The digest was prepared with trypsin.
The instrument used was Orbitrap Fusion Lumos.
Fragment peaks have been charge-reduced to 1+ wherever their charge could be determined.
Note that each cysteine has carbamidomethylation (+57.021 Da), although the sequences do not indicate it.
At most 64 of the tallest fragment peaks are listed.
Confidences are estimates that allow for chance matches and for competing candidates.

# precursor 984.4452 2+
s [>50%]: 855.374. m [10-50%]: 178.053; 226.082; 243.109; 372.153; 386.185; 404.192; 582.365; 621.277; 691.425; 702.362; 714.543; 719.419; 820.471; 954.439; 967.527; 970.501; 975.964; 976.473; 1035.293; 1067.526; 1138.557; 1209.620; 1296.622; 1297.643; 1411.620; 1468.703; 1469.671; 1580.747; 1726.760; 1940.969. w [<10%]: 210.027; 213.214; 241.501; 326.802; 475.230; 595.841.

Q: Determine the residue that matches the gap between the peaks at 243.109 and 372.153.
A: Observed 129.044, residue mass 129.043, matched to glutamate (E).

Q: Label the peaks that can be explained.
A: y5 (621.28), y7 +SF (855.37), y8 +V (954.44), y9 +L (1067.53), y10 +A (1138.56), y11 +A (1209.62), y12 +S (1296.62), y14 +GD (1468.70), b2 +NQ (243.11), b3 +E (372.15), b2-NH3 (226.08)

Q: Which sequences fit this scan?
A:
1. NQEQGDSAALVSFSEEEK | 99%